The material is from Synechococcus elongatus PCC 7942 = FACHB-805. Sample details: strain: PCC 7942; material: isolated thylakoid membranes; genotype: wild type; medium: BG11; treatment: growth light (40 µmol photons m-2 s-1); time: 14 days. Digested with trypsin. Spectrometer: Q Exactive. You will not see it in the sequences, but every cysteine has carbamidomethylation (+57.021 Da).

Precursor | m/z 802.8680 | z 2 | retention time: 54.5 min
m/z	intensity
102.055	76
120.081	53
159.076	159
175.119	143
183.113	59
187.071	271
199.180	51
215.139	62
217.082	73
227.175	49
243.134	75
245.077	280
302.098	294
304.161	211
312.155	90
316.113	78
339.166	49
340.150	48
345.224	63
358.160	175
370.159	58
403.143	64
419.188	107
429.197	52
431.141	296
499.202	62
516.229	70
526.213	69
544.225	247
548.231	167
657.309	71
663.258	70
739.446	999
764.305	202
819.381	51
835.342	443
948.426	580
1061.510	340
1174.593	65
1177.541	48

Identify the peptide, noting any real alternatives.
1. DADELILATDEDRE (99%)

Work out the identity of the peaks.
E immonium at 102.055, a2 at 159.076, b2 at 187.071, LI-CO internal at 199.180, EL-CO internal at 215.139, TD internal at 217.082, LI internal at 227.175, EL internal at 243.134, DE internal at 245.077, b3 at 302.098, y2 at 304.161, ADE internal at 316.113, DEL-H2O internal at 340.150, DEL internal at 358.160, a4 at 403.143, y3 at 419.188, ADEL internal at 429.197, b4 at 431.141, a5 at 516.229, b5-H2O at 526.213, b5 at 544.225, y4 at 548.231, b6 at 657.309, y5 at 663.258, y6 at 764.305, y7 at 835.342, y8 at 948.426, y9 at 1061.510, y10 at 1174.593

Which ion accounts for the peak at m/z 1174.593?
At m/z 1174.593: y10, corresponding to the last 10 residues (LILATDEDRE), charge 1+.

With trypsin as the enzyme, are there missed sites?
Uncut after R13; total 1.

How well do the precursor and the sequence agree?
The calculated m/z equals 802.8679; accordingly, the error equals +0.1 ppm.